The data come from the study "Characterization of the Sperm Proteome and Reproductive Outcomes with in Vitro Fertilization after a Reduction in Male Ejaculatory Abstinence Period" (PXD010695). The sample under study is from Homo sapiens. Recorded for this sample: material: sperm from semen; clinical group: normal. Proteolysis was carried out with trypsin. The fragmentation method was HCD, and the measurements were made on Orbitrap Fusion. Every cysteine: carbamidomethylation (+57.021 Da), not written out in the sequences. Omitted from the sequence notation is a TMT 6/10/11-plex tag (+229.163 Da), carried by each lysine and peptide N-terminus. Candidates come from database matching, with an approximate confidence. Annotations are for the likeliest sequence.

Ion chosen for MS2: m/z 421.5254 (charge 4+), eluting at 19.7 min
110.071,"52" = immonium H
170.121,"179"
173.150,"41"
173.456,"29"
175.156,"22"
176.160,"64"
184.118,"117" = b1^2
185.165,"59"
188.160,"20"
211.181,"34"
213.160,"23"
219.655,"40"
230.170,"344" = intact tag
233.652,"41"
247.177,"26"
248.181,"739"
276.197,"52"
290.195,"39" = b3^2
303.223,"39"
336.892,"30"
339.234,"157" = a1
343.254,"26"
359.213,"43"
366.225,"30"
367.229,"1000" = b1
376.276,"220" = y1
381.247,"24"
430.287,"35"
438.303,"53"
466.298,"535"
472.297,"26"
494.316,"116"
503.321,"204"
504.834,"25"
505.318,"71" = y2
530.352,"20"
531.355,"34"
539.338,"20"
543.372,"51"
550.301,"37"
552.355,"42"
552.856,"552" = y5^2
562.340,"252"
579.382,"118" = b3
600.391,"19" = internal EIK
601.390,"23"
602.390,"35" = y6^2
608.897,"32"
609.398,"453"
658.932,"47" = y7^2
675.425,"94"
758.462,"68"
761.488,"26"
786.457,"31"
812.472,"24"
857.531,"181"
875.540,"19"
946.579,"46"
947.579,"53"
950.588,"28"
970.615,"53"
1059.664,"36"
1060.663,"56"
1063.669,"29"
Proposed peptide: HLVEIKQ[Deamidated]K, 98%
Chemical formula: C69[13C]12H138N15[15N]3O19 | Error: +1.5 ppm | Explained intensity: 39% | Cleavages seen: 5 of 7 | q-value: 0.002 | Taxon: Homo sapiens | Precursor neutral mass: 1682.072 Da | Residues the ladder does not order: E4-K6